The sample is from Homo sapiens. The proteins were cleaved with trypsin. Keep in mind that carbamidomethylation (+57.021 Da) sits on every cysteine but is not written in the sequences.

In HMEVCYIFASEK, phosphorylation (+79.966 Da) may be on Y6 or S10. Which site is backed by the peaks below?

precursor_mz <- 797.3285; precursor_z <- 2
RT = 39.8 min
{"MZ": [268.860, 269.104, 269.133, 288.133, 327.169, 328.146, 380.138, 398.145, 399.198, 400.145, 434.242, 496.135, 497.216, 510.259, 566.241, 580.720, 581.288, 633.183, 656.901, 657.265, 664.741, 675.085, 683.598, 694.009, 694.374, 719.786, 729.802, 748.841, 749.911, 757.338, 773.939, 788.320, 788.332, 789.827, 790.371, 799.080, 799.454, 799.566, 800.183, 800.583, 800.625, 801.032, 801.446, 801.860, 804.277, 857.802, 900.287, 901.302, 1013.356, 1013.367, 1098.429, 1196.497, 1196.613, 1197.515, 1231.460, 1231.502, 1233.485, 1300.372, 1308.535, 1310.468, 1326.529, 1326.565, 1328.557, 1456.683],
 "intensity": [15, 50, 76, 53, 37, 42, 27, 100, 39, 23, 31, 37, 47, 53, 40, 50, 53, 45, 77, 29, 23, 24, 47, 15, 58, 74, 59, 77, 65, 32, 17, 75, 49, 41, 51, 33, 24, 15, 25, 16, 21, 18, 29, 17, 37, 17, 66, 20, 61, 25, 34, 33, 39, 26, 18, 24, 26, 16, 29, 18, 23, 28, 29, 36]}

With the modification on Y6 there is a fit to y5+ at 581.288, y6+ at 694.374 and b6+ at 900.287; with it on S10 there is not. It is on Y6, making the peptide HMEVCY[Phospho]IFASEK.

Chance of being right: 0.99
Annotated peaks:
581.288: y5+
694.374: y6+
1196.497: y9+
269.104: b2+
398.145: b3+
497.216: b4+
900.287: b6+
1013.367: b7+
580.720: b8++
1231.460: b9+
1308.535: y10-NH3+
719.786: y11-H2O++
380.138: b3-H2O+
788.320: prec-H2O++